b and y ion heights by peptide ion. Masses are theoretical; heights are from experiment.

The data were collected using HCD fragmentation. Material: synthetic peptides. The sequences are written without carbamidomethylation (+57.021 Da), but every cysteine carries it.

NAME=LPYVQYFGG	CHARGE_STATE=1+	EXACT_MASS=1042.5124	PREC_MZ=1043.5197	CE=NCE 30
(211.144 587) (b2)
(280.129 206) (y3)
(374.207 999) (b3)
(443.193 72) (y4)
(473.276 598) (b4)
(571.251 144) (y5)
(601.334 721) (b5)
(764.398 391) (b6)
(911.466 113) (b7)
(930.436 51) (y8)
$$$$

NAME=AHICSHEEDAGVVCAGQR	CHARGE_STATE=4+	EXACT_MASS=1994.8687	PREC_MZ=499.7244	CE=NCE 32
(175.119 60) (y1)
(209.103 130) (b2)
(296.137 90) (y5 2+)
(303.178 20) (y2)
(322.187 40) (b3)
(345.671 30) (y6 2+)
(360.199 220) (y3)
(418.179 30) (b7 2+)
(431.236 350) (y4)
(482.701 50) (b8 2+)
(540.214 190) (b9 2+)
(575.733 180) (b10 2+)
(591.267 589) (y5)
(604.243 999) (b11 2+)
(653.778 140) (b12 2+)
(690.335 110) (y6)
(835.352 20) (b7)
(1207.480 100) (b11)
(1306.548 20) (b12)
$$$$

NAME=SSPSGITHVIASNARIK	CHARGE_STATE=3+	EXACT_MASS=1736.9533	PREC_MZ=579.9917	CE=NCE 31
(175.071 203) (b2)
(436.769 29) (y8 2+)
(486.303 43) (y9 2+)
(487.335 29) (y4)
(554.833 58) (y10 2+)
(601.378 43) (y5)
(605.357 145) (y11 2+)
(661.899 29) (y12 2+)
(688.410 174) (y6)
(690.410 347) (y13 2+)
(733.926 695) (y14 2+)
(759.447 319) (y7)
(782.452 999) (y15 2+)
(872.531 376) (y8)
(971.600 101) (y9)
(1108.659 29) (y10)
(1209.706 43) (y11)
$$$$

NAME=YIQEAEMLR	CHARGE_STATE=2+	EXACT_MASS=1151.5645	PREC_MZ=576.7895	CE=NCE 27
(175.119 70) (y1)
(277.155 340) (b2)
(288.203 70) (y2)
(310.165 30) (y5 2+)
(405.213 130) (b3)
(419.243 150) (y3)
(438.716 230) (y7 2+)
(495.258 80) (y8 2+)
(534.256 40) (b4)
(548.286 150) (y4)
(605.293 10) (b5)
(619.323 290) (y5)
(748.366 450) (y6)
(876.424 999) (y7)
(989.508 50) (y8)
$$$$

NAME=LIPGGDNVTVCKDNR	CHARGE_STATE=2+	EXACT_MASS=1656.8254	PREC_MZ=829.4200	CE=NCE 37
(175.119 240) (y1)
(289.162 659) (y2)
(404.189 90) (y3)
(532.284 90) (y4)
(553.275 30) (y9 2+)
(639.299 70) (y11 2+)
(667.810 80) (y12 2+)
(692.314 400) (y5)
(716.336 999) (y13 2+)
(791.383 310) (y6)
(892.431 919) (y7)
(991.499 170) (y8)
(1105.542 250) (y9)
(1277.590 30) (y11)
(1334.612 130) (y12)
(1431.665 220) (y13)
$$$$

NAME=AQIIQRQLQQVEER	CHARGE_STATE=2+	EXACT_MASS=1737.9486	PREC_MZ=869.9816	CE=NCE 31
(175.119 799) (y1)
(200.103 569) (b2)
(304.162 999) (y2)
(313.187 400) (b3)
(426.271 60) (b4)
(433.204 120) (y3)
(532.273 40) (y4)
(604.349 130) (b10 2+)
(660.331 110) (y5)
(710.431 110) (b6)
(770.434 50) (y12 2+)
(834.463 30) (y13 2+)
(901.474 150) (y7)
(951.573 130) (b8)
(1029.532 220) (y8)
(1306.759 130) (b11)
(1435.802 539) (b12)
(1564.844 350) (b13)
$$$$

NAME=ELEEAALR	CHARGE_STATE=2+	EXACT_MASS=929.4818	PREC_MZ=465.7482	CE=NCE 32
(175.119 340) (y1)
(215.642 30) (y4 2+)
(243.134 170) (b2)
(288.203 310) (y2)
(359.240 529) (y3)
(372.177 20) (b3)
(430.277 939) (y4)
(559.320 869) (y5)
(688.362 999) (y6)
(801.446 50) (y7)
$$$$